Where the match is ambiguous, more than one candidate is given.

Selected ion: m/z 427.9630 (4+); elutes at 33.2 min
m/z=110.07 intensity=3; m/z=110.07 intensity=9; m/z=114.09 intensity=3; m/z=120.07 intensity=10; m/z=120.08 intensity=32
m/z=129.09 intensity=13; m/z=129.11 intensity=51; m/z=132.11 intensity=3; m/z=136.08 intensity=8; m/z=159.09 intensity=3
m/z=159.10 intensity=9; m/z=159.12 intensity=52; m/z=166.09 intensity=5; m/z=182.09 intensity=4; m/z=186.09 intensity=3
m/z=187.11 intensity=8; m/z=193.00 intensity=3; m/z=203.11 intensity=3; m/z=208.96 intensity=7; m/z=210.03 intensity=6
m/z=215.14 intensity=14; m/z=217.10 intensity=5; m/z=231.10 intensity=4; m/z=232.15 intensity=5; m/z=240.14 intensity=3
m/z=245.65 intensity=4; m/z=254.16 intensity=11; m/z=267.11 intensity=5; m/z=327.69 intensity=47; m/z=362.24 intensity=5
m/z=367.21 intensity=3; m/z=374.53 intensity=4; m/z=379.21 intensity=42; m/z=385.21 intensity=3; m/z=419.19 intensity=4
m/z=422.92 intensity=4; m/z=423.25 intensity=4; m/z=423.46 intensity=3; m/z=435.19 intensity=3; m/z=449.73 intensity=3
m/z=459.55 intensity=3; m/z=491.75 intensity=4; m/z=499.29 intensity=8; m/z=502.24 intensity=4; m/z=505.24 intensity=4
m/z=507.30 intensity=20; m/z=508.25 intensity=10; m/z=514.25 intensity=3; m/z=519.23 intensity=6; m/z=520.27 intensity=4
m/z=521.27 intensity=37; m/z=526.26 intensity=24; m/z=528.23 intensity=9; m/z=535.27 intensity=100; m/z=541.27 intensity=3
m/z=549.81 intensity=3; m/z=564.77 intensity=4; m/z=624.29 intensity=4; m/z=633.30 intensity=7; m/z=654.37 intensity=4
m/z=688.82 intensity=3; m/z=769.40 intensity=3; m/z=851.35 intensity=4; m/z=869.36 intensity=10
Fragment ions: 327.69 = y5(2+) | 379.21 = y3 | 507.30 = y4 | 254.16 = y4(2+) | 508.25 = y12(3+) | 528.23 = b9(2+) | 633.30 = y10(2+) | 519.23 = b9-H2O(2+) | 624.29 = y10-H2O(2+) | 564.77 = y9(2+) | 654.37 = y5 | 505.24 = y8-H2O(2+) | 769.40 = y6 | 688.82 = y11-H2O(2+) | 514.25 = y8(2+) | 541.27 = y13(3+) | 423.46 = prec-H2O(4+) | 385.21 = y6(2+) | 449.73 = y7(2+)
ID: SVKEHTEEDFKGRF (confidence 99%)
Calculated monoisotopic mass: 1707.8216 Da
Share of listed intensity explained: 27%
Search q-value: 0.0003
From protein: Large ribosomal subunit protein mL48 (MRPL48, Q96GC5)
Order taken from the database: K3-E4, G12-F14

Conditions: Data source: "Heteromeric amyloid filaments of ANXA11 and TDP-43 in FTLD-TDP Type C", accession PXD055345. The sample was obtained from Homo sapiens. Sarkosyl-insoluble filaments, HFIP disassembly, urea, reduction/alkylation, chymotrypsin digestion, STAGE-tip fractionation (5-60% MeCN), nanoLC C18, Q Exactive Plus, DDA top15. Sample details: material: prefrontal cortex, sarkosyl-insoluble filament extract; clinical group: FTLD-TDP type C; extract: sarkosyl-insoluble, chymotrypsin digest; fraction: 1. Protease: chymotrypsin. Instrument and fragmentation method: Q Exactive Plus, HCD.